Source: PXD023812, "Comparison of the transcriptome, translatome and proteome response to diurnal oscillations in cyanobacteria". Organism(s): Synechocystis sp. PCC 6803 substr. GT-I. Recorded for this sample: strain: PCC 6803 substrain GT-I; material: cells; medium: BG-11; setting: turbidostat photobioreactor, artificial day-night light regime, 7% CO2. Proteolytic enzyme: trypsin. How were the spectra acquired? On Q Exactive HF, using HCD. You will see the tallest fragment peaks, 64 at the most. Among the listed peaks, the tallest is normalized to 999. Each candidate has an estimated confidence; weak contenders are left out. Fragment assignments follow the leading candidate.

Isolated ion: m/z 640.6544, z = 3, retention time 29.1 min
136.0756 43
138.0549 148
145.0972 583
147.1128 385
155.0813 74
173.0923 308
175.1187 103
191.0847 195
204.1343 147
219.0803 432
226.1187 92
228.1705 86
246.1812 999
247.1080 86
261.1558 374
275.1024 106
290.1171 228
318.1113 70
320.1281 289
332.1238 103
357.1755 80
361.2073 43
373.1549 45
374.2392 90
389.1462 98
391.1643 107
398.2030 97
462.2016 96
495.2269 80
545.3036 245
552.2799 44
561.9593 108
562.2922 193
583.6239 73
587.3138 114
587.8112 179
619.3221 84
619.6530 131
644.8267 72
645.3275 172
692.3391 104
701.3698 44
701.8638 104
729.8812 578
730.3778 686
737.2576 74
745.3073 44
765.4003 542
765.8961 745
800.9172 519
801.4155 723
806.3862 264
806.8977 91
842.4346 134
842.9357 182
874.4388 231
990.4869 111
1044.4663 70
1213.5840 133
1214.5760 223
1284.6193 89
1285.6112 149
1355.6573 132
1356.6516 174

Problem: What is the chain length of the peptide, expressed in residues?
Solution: The peptide is 19 residues long.

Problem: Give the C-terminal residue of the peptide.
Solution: Lysine [K].

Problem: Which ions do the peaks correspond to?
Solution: 147.1128: y1 +K | 246.1812: y2 +V | 361.2073: y3 +D | 587.3138: y11^2 | 644.8267: y12^2 +D | 701.3698: y13^2 +I | 729.8812: y14^2 +G | 765.4003: y15^2 +A | 800.9172: y16^2 +A | 874.4388: y17^2 +M(ox) | 173.0923: b2 +TA | 320.1281: b3 +M(ox) | 391.1643: b4 +A | 462.2016: b5 +A | 228.1705: y2-H2O | 842.4346: y17-CH4SO^2 | 155.0813: b2-H2O | 373.1549: b4-H2O | 398.2030: b5-CH4SO | 1285.6112: b13-NH3 | 145.0972: a2 | 619.3221: parent-CH4SO^3 | 191.0847: internal AM(ox)-CO | 219.0803: internal AM(ox) | 290.1171: internal AM(ox)A | 357.1755: internal AGID | 619.6530: parent-CH4SO^3 M+1 | 730.3778: y14^2 M+1 | 765.8961: y15^2 M+1 | 801.4155: y16^2 M+1 | 842.9357: y17-CH4SO^2 M+1

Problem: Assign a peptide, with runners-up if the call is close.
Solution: TAM(ox)AAGIDAINRTEGADVK
Confidence: 99%

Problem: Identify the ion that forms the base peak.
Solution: Peak m/z 246.1812 -> y2: the last 2 residues (VK), charge 1+.

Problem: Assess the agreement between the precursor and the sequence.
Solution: Against the calculated m/z of 640.6546, the error is -0.2 ppm.

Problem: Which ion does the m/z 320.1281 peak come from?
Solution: m/z: 320.1281 | Ion: b3 | Description: the first 3 residues (TAM), charge 1+

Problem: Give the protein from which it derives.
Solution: Carboxysome shell protein CcmK4 (ccmK4, P73407), residues 57 to 75.